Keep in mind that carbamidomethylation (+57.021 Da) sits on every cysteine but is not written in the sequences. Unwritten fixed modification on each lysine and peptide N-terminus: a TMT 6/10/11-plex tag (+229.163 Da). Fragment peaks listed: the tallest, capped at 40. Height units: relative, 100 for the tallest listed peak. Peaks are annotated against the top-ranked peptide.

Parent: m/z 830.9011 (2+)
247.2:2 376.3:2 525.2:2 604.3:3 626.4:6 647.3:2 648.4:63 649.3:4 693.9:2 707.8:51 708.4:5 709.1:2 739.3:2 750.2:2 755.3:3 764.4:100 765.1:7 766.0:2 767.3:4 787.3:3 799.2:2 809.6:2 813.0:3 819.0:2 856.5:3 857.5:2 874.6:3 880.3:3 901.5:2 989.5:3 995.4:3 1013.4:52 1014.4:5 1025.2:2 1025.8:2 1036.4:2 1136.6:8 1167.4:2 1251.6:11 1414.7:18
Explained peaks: 247.2 = y2+ +ID | 525.2 = y4+ +DY | 787.3 = y6+ +DF | 1013.4 = y8+ +PE | 648.4 = b4+ | 874.6 = b6+ +PE | 989.5 = b7+ +D | 1136.6 = b8+ +F | 1251.6 = b9+ +D | 1414.7 = b10+ +Y | 995.4 = y8-H2O+ | 856.5 = b6-H2O+ | 649.3 = b4+ iso1 | 1014.4 = y8+ iso1
Match: TFGIPEDFDYID, probability 99%
Molecular formula: C75[13C]4H110N13[15N]O25 | Precursor error: +0.3 ppm | Matched intensity: 46% | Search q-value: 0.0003 | Protein match: Meiotic nuclear division protein 1 homolog (MND1, Q9BWT6) | Residues: 194-205 | Taxon: Homo sapiens | Residues whose order the peaks leave open: T1-I4, P5-E6, I11-D12

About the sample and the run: In terms of species, the sample is from Homo sapiens. The sample: fraction: 18. The digest was prepared with trypsin. The spectra come from Orbitrap Fusion Lumos, and fragmentation was by CID. Fragment m/z values are accurate only to about 0.5.